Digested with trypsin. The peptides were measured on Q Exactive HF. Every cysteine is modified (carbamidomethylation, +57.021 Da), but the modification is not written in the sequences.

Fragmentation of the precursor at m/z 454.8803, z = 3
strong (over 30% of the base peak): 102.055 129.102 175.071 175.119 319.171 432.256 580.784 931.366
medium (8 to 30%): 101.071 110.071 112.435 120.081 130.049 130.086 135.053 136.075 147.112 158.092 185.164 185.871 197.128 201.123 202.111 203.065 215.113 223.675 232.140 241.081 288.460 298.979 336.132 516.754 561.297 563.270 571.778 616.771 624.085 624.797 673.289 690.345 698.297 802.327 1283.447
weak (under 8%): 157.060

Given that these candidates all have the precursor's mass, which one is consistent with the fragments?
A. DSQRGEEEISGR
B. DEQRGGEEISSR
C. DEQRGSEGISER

It's A: DSQRGEEEISGR.

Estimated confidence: 99%
Identified fragments: 175.119 y1; 232.140 y2; 319.171 y3; 432.256 y4; 561.297 y5; 690.345 y6; 516.754 y9^2; 580.784 y10^2; 203.065 b2; 673.289 b6; 802.327 b7; 931.366 b8; 158.092 y1-17; 215.113 y2-17; 571.778 y10-18^2; 175.071 a2; 201.123 int(IS); 101.071 imm. Q; 102.055 imm. E